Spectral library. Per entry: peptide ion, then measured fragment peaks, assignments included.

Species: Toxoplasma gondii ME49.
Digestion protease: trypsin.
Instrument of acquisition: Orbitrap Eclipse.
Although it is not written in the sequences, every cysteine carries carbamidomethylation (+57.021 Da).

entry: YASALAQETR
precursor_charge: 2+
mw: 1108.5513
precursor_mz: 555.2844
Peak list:
  86.0960 0.19 <imm. L/I>
  110.0710 0.14
  120.0811 0.06
  129.1020 0.07
  131.0812 0.05 <AS-CO internal>
  136.0754 1.00 <imm. Y>
  147.1131 0.06
  159.0769 0.06 <AS internal>
  175.1191 0.12 <y1>
  181.5220 0.06
  185.1278 0.05 <AL internal>
  201.1231 0.05
  207.1128 0.52 <a2>
  235.1077 0.30 <b2>
  249.1601 0.09
  276.1666 0.13 <y2>
  304.1291 0.08 <b3-H2O>
  322.1396 0.12 <b3>
  347.1712 0.05
  375.1646 0.09 <b4-H2O>
  405.2103 0.08 <y3>
  425.2224 0.11
  473.7551 0.05 <y9 2+>
  533.2698 0.22 <y4>
  569.2803 0.05
  604.3052 0.63 <y5>
  700.3639 0.05 <y6-NH3>
  703.3507 0.07
  717.3871 0.47 <y6>
  718.3470 0.06
  721.3338 0.05
  736.3776 0.06
  779.3571 0.08
  788.4235 0.28 <y7>
  833.3859 0.08
  849.4370 0.21
  863.3907 0.06
  875.4572 0.93 <y8>
  946.4950 0.26 <y9>
  1010.4825 0.05
//
Posterior probability: 0.99